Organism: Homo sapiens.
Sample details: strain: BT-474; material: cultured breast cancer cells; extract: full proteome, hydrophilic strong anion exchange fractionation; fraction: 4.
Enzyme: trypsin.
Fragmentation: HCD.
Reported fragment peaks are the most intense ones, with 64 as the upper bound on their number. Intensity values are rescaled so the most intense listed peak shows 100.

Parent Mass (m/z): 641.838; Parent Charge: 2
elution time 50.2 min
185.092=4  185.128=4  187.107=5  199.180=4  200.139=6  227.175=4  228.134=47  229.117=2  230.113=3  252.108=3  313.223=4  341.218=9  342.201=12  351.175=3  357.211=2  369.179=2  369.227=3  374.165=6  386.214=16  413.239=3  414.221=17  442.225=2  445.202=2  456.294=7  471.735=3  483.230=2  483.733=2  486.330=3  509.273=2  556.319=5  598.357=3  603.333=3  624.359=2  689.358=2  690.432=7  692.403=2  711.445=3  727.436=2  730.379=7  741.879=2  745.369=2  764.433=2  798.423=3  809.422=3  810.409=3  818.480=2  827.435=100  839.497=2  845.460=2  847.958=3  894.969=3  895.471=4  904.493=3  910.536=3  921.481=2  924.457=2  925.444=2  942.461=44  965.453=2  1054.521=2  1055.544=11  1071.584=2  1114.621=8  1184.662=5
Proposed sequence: [+43.0058]-ALIDPSSGLPNR
ID confidence: 0.99
Elemental formula: C54H91N17O19 | Calculated monoisotopic mass: 1281.6677 Da | Matched intensity: 71% | Cleavages seen: 6 of 11 | Protein: Proteasome inhibitor PI31 subunit (PSMF1, Q92530) | Organism: Homo sapiens | Order taken from the database: A1-L2, G8-L9, P10-R12
Interpreted peaks:
y(8): 827.435
b(2): 228.134
y(9): 942.461
y(8)^2: 414.221
y(3): 386.214
LID internal: 342.201
y(10): 1055.544
b(3): 341.218
y(7): 730.379
a(2): 200.139
y(5): 556.319
LI-CO internal: 199.180
a(3): 313.223
PS internal: 185.092
LI internal: 227.175
y(8)-H2O: 809.422
y(8)-NH3: 810.409
y(9)^2: 471.735
ID internal: 229.117
y(9)-NH3: 925.444
PSSGL internal: 442.225
y(9)-H2O: 924.457